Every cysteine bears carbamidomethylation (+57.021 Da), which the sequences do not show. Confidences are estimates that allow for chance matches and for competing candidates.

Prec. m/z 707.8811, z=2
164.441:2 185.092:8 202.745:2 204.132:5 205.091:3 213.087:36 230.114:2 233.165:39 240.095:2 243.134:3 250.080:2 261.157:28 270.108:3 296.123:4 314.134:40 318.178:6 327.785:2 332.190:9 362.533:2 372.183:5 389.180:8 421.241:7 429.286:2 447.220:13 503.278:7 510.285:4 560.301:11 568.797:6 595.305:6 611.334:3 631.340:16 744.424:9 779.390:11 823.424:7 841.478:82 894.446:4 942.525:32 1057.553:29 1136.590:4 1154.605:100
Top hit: LFPDAP[Oxidation]LALEANK
Reliability: very low
Observed mass: 1413.748 Da
Annotation: y3+ 332.190, y9+ 942.525, y10+ 1057.553, b2+ 261.157, b11+ 1154.605, y11-H2O++ 568.797, b8-H2O+ 823.424, b11-H2O+ 1136.590, a2+ 233.165, int(AP[Oxidation]) 185.092, int(PD) 213.087, int(LE) 243.134, int(P[Oxidation]LALEA) 611.334

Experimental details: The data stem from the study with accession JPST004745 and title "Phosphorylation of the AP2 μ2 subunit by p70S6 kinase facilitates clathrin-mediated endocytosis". The sample originates from Rattus rattus. The enzyme used for digestion was trypsin. Mass spectrometer: LTQ Orbitrap Elite.